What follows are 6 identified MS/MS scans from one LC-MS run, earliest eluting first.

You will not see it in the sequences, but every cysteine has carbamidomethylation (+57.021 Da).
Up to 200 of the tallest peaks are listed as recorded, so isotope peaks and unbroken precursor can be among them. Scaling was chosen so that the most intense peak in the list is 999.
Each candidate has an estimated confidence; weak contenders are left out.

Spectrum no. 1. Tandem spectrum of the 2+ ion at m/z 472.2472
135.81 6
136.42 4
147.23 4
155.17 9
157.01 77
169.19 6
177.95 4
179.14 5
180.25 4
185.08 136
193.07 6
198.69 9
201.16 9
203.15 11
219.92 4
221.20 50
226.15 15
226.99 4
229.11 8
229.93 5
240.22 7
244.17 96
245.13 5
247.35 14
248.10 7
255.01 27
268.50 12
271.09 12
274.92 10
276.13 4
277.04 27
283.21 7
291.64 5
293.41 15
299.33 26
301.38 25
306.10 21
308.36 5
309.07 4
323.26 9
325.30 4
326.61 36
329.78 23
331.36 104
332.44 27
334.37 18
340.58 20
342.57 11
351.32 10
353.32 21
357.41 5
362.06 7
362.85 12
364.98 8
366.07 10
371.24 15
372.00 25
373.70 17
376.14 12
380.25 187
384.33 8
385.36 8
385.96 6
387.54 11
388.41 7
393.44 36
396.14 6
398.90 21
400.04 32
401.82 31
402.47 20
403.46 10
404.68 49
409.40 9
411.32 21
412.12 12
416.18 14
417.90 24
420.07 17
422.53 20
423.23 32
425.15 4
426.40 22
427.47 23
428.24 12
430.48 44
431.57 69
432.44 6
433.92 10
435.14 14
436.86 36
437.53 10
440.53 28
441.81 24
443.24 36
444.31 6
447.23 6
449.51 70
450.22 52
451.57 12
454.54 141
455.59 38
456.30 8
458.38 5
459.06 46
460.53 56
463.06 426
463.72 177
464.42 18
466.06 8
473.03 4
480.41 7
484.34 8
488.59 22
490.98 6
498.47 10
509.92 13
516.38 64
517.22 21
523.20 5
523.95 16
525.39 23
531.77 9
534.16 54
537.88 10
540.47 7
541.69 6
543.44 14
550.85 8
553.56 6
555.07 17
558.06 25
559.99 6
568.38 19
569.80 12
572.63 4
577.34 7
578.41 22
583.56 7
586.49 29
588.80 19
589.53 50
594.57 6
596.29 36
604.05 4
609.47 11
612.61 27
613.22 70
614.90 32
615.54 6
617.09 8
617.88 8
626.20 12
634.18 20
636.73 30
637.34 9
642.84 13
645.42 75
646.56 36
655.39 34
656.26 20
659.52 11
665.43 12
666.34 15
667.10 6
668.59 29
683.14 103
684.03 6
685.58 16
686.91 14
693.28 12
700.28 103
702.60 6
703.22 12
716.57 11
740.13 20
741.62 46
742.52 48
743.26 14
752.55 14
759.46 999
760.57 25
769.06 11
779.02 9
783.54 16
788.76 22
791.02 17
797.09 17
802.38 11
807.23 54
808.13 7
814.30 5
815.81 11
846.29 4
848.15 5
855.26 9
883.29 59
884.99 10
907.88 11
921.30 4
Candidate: ALNENASPK
Chance of being right: 0.99
Matched intensity: 41% | Precursor neutral mass: 942.480 Da | Order taken from the database: A1-L2, N5-A6, P8-K9
Interpreted peaks:
| m/z | ion |
|---|---|
| 244.17 | y2 |
| 331.36 | y3 |
| 516.38 | y5 |
| 645.42 | y6 |
| 759.46 | y7 |
| 380.25 | y7 2+ |
| 185.08 | b2 |
| 299.33 | b3 |
| 613.22 | b6 |
| 700.28 | b7 |
| 411.32 | b4-NH3 |
| 596.29 | b6-NH3 |
| 463.06 | parent-H2O 2+ |
| 517.22 | y5 M+1 |
| 646.56 | y6 M+1 |
| 760.57 | y7 M+1 |

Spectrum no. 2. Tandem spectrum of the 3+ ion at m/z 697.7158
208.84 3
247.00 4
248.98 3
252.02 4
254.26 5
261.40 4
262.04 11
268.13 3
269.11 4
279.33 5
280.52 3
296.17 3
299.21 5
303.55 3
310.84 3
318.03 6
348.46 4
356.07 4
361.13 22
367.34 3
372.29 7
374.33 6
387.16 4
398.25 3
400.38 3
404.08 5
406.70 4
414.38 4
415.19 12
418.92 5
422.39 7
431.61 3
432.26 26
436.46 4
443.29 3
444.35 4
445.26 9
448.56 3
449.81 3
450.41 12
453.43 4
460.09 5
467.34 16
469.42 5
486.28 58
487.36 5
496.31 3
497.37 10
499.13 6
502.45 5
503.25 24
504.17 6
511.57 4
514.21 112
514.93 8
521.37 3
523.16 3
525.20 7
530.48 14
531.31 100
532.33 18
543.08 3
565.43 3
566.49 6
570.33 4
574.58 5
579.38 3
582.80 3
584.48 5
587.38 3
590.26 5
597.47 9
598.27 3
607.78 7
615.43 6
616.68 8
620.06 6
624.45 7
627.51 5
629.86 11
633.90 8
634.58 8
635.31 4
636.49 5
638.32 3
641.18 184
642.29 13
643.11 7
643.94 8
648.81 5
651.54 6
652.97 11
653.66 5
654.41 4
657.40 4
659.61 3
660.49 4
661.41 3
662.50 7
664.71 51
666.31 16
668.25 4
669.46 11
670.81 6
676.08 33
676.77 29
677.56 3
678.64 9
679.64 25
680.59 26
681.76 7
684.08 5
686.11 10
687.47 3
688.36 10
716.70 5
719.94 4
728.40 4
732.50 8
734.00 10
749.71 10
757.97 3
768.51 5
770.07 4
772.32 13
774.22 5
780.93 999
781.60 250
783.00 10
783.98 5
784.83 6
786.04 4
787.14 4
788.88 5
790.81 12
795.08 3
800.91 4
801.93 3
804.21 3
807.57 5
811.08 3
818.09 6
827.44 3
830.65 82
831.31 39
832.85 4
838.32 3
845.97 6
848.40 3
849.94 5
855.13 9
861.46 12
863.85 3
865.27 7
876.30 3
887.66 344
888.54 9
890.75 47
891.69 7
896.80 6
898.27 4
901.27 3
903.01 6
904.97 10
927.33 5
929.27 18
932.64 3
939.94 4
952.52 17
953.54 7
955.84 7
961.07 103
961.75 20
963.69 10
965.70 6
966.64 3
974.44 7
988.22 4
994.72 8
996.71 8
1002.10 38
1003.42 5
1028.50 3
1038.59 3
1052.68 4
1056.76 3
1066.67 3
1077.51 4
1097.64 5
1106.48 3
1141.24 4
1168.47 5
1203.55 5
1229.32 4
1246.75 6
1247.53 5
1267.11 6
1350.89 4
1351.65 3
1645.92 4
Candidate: VAM[+15.9949]NVPIFTGALGSTEIARK
Chance of being right: 0.90
Matched intensity: 57% | Precursor neutral mass: 2090.126 Da | Order taken from the database: P6-I7, F8-K20
Interpreted peaks:
| m/z | ion |
|---|---|
| 676.08 | y13 2+ |
| 780.93 | y15 2+ |
| 830.65 | y16 2+ |
| 887.66 | y17 2+ |
| 961.07 | y18 2+ |
| 641.18 | y18 3+ |
| 664.71 | y19 3+ |
| 432.26 | b4 |
| 531.31 | b5 |
| 503.25 | a5 |
| 514.21 | b5-NH3 or y10-H2O 2+ |
| 532.33 | b5 M+1 |

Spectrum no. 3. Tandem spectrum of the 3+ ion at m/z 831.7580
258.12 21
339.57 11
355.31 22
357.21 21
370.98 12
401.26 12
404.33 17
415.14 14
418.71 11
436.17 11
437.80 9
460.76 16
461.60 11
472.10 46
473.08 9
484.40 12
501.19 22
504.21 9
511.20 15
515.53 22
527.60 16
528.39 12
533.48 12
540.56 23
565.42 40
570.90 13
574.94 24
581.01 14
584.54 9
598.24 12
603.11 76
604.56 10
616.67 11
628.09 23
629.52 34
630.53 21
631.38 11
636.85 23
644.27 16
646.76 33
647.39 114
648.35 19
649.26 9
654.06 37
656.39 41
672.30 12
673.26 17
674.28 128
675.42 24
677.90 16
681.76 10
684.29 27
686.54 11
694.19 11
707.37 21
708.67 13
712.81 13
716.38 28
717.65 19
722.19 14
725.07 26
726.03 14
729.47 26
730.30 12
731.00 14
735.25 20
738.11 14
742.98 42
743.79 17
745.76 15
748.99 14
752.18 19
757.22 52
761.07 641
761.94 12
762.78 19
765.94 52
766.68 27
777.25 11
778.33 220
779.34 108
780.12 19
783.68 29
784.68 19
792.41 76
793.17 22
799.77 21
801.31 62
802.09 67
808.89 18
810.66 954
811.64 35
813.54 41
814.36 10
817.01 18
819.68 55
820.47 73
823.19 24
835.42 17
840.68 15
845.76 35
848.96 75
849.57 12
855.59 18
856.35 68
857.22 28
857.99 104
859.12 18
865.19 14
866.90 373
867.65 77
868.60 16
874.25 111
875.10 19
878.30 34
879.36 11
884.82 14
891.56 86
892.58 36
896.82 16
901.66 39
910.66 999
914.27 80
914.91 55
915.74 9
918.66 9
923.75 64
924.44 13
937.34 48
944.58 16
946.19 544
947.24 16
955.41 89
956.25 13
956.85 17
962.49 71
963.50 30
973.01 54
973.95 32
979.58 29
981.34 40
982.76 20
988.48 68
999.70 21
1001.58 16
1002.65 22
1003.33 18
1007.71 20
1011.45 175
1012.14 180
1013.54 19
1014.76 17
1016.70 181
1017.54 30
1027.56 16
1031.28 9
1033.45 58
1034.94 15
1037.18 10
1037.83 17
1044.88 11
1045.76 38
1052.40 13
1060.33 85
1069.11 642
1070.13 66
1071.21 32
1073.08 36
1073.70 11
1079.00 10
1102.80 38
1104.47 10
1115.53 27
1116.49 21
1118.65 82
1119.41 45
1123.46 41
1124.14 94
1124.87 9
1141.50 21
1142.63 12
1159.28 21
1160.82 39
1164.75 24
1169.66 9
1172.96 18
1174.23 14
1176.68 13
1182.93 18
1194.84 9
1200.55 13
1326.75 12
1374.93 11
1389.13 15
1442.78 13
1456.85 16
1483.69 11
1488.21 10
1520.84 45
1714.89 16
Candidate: AGEVDMASIVPSLTSQKVDGM[+15.9949]TLK
Chance of being right: 0.90
Matched intensity: 52% | Precursor neutral mass: 2492.252 Da | Order taken from the database: A1-E3, P11-K17, V18-K24
Interpreted peaks:
| m/z | ion |
|---|---|
| 779.34 | y7 |
| 1520.84 | y14 |
| 810.66 | y15 2+ |
| 866.90 | y16 2+ |
| 910.66 | y17 2+ |
| 946.19 | y18 2+ |
| 1011.45 | y19 2+ |
| 1069.11 | y20 2+ |
| 1118.65 | y21 2+ |
| 258.12 | b3 |
| 357.21 | b4 |
| 472.10 | b5 |
| 603.11 | b6 |
| 674.28 | b7 |
| 874.25 | b9 |
| 856.35 | b9-H2O |
| 955.41 | b10-H2O |
| 761.07 | y14 2+ or b8 |
| 857.99 | b17 2+ or y16-H2O 2+ |
| 1060.33 | y20-NH3 2+ or y20-H2O 2+ |
| 473.08 | b5 M+1 |
| 675.42 | b7 M+1 |
| 857.22 | b9-H2O M+1 |
| 875.10 | b9 M+1 |
| 956.25 | b10-H2O M+1 |

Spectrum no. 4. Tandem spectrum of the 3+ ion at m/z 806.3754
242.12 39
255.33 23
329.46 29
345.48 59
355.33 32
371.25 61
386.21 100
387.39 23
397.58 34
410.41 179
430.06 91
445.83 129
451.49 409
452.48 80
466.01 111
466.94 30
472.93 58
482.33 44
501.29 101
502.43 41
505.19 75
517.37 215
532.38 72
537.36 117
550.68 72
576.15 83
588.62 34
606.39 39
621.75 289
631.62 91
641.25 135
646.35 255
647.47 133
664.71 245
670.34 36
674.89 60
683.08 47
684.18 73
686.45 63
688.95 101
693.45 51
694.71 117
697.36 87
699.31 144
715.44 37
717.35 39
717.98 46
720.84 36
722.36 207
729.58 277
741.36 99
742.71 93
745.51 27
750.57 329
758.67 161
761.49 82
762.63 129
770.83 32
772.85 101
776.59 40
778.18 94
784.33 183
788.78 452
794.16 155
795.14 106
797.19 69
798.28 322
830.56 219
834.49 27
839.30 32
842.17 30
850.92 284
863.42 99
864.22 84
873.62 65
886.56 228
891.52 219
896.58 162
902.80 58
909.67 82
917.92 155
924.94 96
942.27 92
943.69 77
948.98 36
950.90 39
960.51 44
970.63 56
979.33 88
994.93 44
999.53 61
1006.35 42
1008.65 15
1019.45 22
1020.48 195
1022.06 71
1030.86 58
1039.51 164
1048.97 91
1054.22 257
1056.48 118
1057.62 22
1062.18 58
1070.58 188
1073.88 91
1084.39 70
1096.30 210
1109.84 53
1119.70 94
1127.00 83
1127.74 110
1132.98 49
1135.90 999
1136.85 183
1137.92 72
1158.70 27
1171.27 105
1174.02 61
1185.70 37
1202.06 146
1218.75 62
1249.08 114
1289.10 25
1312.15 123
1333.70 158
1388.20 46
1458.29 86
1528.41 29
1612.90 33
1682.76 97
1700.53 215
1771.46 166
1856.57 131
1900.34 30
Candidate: NYTGDIMNFEMAAELAEAEGIK
Chance of being right: 0.99
Matched intensity: 24% | Precursor neutral mass: 2416.104 Da | Order taken from the database: N1-T3, G4-F9, M11-A12, A13-E14, A18-I21
Interpreted peaks:
| m/z | ion |
|---|---|
| 517.37 | y5 |
| 646.35 | y6 |
| 717.35 | y7 |
| 830.56 | y8 |
| 1020.48 | y19 2+ |
| 1056.48 | b9 |
| 1185.70 | b10 |
| 694.71 | b12 2+ |
| 850.92 | b15 2+ |
| 886.56 | b16 2+ |
| 950.90 | b17 2+ |
| 1135.90 | b21 2+ |
| 699.31 | y7-H2O |
| 1039.51 | b9-NH3 |
| 720.84 | b13-H2O 2+ |
| 1682.76 | b15-H2O |
| 1127.00 | b21-H2O 2+ |
| 1070.58 | y20 2+ or b20-H2O 2+ |
| 647.47 | y6 M+1 |
| 1057.62 | b9 M+1 |

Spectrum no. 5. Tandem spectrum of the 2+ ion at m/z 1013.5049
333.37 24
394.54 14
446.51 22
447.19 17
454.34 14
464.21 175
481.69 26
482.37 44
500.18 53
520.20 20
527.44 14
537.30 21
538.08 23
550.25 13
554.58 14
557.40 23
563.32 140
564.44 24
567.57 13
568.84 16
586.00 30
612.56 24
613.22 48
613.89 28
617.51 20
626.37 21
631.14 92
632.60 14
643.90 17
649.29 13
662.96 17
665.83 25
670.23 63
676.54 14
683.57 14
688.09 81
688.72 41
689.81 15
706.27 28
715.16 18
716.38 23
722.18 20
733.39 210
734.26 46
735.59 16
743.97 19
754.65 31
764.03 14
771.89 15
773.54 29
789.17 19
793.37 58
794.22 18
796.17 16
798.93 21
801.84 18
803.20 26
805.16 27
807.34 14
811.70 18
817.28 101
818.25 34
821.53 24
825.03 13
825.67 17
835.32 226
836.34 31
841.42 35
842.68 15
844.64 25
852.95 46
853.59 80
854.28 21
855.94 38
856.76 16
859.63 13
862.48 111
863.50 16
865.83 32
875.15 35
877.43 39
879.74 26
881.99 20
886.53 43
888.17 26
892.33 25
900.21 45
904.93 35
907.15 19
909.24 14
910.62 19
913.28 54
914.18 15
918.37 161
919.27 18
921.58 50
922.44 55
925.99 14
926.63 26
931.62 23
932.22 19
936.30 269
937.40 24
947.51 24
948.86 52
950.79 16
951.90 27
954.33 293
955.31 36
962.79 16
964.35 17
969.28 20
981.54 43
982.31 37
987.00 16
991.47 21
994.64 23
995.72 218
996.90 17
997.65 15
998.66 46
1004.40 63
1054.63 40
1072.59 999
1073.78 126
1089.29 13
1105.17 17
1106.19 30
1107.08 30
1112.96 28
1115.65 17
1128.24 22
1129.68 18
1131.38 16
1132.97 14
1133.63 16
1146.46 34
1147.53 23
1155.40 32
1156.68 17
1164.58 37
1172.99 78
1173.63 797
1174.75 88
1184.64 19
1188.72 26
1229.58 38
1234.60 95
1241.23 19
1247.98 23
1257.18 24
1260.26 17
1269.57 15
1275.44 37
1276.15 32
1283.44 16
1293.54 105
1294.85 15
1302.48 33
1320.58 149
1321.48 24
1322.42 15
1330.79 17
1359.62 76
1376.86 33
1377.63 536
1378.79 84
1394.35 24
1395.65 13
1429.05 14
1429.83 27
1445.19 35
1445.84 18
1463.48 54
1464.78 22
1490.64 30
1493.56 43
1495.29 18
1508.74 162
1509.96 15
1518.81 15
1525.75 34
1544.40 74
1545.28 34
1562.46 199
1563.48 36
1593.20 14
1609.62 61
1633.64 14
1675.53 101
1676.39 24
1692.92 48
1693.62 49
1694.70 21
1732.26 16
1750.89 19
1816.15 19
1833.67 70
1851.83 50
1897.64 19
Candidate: SIDTTMGFTPLEGLVMGTR
Chance of being right: 0.99
Matched intensity: 51% | Precursor neutral mass: 2024.995 Da | Order taken from the database: S1-D3, P10-L11, G13-L14, M16-T18
Interpreted peaks:
| m/z | ion |
|---|---|
| 464.21 | y4 |
| 563.32 | y5 |
| 733.39 | y7 |
| 862.48 | y8 |
| 1072.59 | y10 |
| 1173.63 | y11 |
| 1320.58 | y12 |
| 1377.63 | y13 |
| 1508.74 | y14 |
| 855.94 | y16 2+ |
| 706.27 | b7 |
| 954.33 | b9 |
| 1164.58 | b11 |
| 1293.54 | b12 |
| 1851.83 | b18 |
| 716.38 | y7-NH3 |
| 1054.63 | y10-H2O |
| 1359.62 | y13-H2O |
| 1490.64 | y14-H2O |
| 1692.92 | y16-H2O |
| 500.18 | b5-H2O |
| 631.14 | b6-H2O |
| 835.32 | b8-H2O |
| 936.30 | b9-H2O |
| 1146.46 | b11-H2O |
| 564.44 | y5 M+1 |
| 734.26 | y7 M+1 |
| 863.50 | y8 M+1 |
| 937.40 | b9-H2O M+1 |
| 955.31 | b9 M+1 |
| 1073.78 | y10 M+1 |
| 1147.53 | b11-H2O M+1 |
| 1174.75 | y11 M+1 |
| 1321.48 | y12 M+1 |
| 1378.79 | y13 M+1 |

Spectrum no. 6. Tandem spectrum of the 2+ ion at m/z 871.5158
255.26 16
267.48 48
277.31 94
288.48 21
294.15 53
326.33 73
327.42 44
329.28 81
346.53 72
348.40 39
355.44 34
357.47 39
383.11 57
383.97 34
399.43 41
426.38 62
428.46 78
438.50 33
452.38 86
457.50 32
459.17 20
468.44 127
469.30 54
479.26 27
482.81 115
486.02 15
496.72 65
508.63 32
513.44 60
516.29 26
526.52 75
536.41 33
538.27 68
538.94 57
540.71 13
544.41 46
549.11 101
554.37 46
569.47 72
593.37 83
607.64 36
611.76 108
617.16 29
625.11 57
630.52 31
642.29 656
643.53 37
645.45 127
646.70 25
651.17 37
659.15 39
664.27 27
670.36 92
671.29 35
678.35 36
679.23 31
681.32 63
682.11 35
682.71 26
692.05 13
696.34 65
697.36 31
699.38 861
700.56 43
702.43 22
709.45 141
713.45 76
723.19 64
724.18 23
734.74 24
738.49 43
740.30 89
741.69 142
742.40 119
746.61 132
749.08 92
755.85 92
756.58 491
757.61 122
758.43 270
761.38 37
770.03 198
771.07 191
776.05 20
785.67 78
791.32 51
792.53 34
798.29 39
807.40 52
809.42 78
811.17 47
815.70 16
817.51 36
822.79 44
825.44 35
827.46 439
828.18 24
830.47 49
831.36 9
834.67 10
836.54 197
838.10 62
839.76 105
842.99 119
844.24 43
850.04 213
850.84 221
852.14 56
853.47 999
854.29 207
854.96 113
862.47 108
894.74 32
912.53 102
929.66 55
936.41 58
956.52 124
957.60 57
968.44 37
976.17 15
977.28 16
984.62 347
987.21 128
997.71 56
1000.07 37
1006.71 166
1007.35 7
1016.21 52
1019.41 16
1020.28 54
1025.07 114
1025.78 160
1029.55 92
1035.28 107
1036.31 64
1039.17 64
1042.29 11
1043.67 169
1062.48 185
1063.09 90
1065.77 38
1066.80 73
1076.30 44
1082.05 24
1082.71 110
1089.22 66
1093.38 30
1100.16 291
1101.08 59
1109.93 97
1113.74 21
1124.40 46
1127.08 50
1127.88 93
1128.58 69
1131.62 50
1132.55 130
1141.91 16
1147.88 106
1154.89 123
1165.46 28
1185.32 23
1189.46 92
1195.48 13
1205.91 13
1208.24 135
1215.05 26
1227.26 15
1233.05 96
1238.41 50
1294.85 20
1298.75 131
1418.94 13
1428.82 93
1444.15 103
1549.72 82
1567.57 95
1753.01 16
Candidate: LLGLITFLTAGPQEIR
Chance of being right: 0.90
Matched intensity: 24% | Precursor neutral mass: 1741.017 Da | Order taken from the database: L1-T6, L8-A10, P12-R16
Interpreted peaks:
| m/z | ion |
|---|---|
| 642.29 | y5 |
| 699.38 | y6 |
| 984.62 | y9 |
| 1131.62 | y10 |
| 758.43 | b7 |
| 1043.67 | b10 |
| 681.32 | y6-H2O |
| 593.37 | b6-H2O |
| 1082.71 | b11-H2O |
| 853.47 | b8-H2O or y8-H2O |
| 862.47 | parent-H2O 2+ |
| 700.56 | y6 M+1 |

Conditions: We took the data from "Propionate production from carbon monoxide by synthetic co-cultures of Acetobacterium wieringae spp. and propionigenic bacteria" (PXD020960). Organisms in this study: Acetobacterium wieringae and Anaerotignum neopropionicum DSM 3847. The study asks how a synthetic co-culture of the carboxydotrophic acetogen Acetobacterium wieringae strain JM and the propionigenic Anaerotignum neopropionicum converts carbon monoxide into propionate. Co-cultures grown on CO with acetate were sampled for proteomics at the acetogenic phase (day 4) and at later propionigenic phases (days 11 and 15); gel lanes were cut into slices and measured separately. Sample conditions: strain: Acetobacterium wieringae strain JM + Anaerotignum neopropionicum DSM 3847; material: cell pellet; treatment: carbon monoxide with 20 mM acetate; medium: basal medium with 1 mM formate, 0.1 g/L yeast extract, 20 mM acetate, CO/N2/CO2 (50:30:20) headspace; time: day 4; extract: SDS lysate, in-gel trypsin digest; fraction: gel slice 2. The peptides result from digestion with trypsin. Which instrument and fragmentation? LTQ Orbitrap and CID. MS2 resolution: low (0.5 m/z tolerance).